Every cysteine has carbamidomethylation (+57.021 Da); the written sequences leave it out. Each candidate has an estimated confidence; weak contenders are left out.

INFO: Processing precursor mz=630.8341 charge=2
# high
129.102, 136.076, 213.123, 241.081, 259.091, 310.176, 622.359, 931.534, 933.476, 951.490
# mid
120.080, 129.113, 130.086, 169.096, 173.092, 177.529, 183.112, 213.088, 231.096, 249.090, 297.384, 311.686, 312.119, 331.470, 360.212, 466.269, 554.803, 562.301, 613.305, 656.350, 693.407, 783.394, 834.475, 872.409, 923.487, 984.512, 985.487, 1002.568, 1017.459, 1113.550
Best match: EEAPSLRPAPPP (0.99)
Monoisotopic mass: 1259.6510 Da
Precursor mass error: +2.1 ppm
Share of listed intensity explained: 55%
From protein: Fibrinogen beta chain (FGB, P02675)
Residues: 54-65
Organism: Homo sapiens
Observed mass: 1259.654 Da
Peak labels: 129.113 [imm(R)], 169.096 [int. AP], 213.123 [y(2)+], 231.096 [a(2)+], 241.081 [b(2)-H2O+], 259.091 [b(2)+], 310.176 [y(3)+], 312.119 [b(3)-H2O+], 466.269 [y(9)++], 783.394 [b(7)+], 834.475 [y(8)+], 923.487 [a(9)+], 931.534 [y(9)+], 933.476 [b(9)-H2O+], 951.490 [b(9)+], 1002.568 [y(10)+]

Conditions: Biological source: Homo sapiens. Conditions of this sample: material: L-PRF conditioned medium; extract: conditioned medium, 3 kDa ultrafiltration. The proteins underwent trypsin digestion. Spectra were recorded on LTQ Orbitrap Elite using HCD fragmentation.